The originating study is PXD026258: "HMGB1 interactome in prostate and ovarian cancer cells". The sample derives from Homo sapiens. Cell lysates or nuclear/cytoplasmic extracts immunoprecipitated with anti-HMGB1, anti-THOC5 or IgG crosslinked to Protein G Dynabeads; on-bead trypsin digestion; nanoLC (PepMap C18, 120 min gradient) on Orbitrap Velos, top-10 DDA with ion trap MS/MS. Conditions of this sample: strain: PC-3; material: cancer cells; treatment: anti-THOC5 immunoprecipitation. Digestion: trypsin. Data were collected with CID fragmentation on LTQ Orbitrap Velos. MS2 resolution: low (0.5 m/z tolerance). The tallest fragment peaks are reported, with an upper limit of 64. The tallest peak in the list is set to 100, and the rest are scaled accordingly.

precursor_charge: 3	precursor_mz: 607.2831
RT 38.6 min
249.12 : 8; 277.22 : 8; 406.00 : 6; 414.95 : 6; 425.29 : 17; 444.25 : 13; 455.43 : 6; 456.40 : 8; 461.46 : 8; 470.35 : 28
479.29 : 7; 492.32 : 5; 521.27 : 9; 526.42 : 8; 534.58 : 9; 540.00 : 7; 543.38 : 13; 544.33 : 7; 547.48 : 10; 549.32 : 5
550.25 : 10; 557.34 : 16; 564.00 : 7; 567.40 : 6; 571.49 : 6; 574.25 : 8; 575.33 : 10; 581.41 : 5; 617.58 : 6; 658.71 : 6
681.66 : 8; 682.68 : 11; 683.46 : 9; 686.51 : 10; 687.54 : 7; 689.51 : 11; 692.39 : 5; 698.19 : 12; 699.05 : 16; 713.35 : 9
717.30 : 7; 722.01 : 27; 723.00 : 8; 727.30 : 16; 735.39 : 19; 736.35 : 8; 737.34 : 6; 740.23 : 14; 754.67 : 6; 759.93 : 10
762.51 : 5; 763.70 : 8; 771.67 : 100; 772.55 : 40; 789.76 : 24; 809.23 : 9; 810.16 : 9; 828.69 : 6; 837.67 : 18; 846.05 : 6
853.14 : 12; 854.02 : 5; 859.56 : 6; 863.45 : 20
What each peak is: {"425.29": "y3 +FMK", "735.39": "y5 +FY", "863.45": "y6 +Q", "547.48": "y8(2+) +TE", "727.30": "b6", "479.29": "b8(2+) +TE", "543.38": "b9(2+) +Q", "771.67": "b12(2+) +FYF", "837.67": "b13(2+) +M", "689.51": "b11-H2O(2+)", "470.35": "b4 or b8-H2O(2+)", "736.35": "y5 M+1"}
Assignment: RANQQETEQFYFMK (very high)
Modifications: none
Formula: C80H118N22O25S
Mass error: -4.6 ppm
Cleavages seen: 6 of 13
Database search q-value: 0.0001
Precursor neutral mass: 1818.827 Da